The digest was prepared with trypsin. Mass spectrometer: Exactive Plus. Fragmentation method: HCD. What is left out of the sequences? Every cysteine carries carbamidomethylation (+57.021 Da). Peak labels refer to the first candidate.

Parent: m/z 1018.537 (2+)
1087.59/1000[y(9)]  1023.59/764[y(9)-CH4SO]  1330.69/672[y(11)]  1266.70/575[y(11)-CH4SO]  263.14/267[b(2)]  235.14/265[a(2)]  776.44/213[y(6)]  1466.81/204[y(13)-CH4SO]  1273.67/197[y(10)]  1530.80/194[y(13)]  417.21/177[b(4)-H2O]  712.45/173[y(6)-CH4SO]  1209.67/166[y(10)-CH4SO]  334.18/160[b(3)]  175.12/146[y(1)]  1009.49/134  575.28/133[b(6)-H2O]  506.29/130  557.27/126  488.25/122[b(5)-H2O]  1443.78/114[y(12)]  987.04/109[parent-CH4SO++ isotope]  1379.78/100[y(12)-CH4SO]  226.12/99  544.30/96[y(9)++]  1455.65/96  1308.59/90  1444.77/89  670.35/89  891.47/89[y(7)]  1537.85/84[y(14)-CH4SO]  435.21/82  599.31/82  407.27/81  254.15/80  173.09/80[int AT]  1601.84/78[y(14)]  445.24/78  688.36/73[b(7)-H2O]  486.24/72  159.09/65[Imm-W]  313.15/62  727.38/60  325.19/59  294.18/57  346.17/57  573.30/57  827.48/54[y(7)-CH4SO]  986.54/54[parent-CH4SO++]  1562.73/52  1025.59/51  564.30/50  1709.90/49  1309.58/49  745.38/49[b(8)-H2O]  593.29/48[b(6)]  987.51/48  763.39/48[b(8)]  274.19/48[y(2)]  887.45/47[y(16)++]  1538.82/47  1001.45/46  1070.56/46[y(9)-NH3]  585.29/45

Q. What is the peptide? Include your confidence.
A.
- YVATASIGWPVDLM[Oxidation]NKVR, very high

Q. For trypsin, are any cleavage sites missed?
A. 1, on the C-terminal side of K16.

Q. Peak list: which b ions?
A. b2, b3, b6 and b8.